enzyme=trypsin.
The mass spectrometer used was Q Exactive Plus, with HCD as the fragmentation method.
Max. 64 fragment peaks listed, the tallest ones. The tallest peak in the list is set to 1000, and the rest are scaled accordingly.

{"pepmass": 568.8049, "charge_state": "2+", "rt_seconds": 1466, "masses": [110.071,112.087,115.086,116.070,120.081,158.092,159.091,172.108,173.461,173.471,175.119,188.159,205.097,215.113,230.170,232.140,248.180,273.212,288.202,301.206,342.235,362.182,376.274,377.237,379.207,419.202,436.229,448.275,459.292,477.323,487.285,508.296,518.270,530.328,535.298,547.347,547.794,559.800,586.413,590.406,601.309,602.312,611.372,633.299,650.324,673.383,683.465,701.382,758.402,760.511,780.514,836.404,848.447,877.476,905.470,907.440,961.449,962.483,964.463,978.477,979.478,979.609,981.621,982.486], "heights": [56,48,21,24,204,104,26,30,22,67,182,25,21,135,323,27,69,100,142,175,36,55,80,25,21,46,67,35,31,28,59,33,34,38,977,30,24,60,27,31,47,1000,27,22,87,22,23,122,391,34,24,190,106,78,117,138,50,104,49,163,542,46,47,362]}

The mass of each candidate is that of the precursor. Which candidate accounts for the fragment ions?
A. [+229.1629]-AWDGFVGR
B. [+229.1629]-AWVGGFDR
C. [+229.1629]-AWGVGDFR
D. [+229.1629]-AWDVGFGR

Best fit: D

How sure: 99%
Fragment annotation:
mz,ion
112.087,R-NH3 immonium
120.081,F immonium
158.092,y1-NH3+
159.091,W immonium
175.119,y1+
205.097,internal GF
215.113,y2-NH3+
230.170,cleaved tag
232.140,y2+
273.212,a1+
301.206,b1+
362.182,y3-NH3+
379.207,y3+
419.202,y4-NH3+
436.229,y4+
459.292,a2+
487.285,b2+
518.270,y5-NH3+
535.298,y5+
559.800,prec-H2O++
602.312,b3+
633.299,y6-NH3+
650.324,y6+
673.383,a4+
701.382,b4+
758.402,b5+
836.404,y7+
877.476,a6+
905.470,b6+
962.483,b7+